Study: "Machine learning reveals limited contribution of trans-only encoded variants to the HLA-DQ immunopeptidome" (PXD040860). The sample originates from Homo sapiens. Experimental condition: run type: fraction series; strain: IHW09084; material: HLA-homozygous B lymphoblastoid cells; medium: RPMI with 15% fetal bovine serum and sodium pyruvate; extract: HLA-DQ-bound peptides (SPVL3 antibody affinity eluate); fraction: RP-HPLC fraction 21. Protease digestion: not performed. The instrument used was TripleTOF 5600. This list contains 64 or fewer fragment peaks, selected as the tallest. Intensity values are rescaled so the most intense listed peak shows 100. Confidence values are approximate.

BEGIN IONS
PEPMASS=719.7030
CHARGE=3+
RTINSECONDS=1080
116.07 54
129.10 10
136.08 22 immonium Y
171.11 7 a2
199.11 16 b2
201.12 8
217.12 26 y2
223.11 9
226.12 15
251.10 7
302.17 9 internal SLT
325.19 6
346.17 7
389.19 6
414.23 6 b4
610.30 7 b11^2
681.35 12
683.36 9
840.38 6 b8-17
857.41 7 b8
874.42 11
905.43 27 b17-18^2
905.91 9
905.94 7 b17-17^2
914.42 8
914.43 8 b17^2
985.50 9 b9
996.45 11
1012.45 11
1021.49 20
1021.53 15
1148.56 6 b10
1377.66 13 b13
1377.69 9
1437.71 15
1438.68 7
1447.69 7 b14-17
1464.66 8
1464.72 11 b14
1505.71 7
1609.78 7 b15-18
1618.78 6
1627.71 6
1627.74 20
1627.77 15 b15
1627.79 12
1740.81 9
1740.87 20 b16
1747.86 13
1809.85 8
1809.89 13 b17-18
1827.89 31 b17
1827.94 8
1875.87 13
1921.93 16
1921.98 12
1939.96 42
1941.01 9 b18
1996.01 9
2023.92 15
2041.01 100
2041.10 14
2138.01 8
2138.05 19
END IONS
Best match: TPSKQSNNKYAASSYLSLTP (99%)
Modifications: none | Chemical formula: C94H149N25O33 | Precursor mass error: +5.7 ppm | Bonds covered: 12 of 19 | Neutral mass: 2156.087 Da